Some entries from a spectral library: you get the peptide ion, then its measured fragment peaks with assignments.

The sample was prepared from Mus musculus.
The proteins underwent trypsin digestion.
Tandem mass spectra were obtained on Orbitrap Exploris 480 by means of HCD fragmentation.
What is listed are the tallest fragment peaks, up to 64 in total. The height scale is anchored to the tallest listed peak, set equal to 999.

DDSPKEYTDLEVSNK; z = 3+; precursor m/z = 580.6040
175.119 / 335 | 185.056 / 314
201.089 / 279 | 201.124 / 252
203.068 / 243 "a2" | 213.902 / 166
219.150 / 379 | 226.120 / 318
226.156 / 262 | 231.062 / 520 "b2"
234.145 / 722 | 259.220 / 196
288.203 / 323 | 292.042 / 143
319.868 / 156 | 348.188 / 454 "y3"
376.306 / 153 | 381.214 / 467
408.450 / 192 | 447.259 / 483 "y4"
545.302 / 679 | 559.287 / 276
563.283 / 999 | 576.298 / 683 "y5"
628.337 / 523 | 629.350 / 231
672.286 / 191 "b6" | 688.361 / 179
689.372 / 292 | 692.334 / 763
804.411 / 207 "y7" | 814.393 / 199
821.373 / 222 | 948.441 / 204
1051.428 / 394 "b9"
Confidence: firm, 99%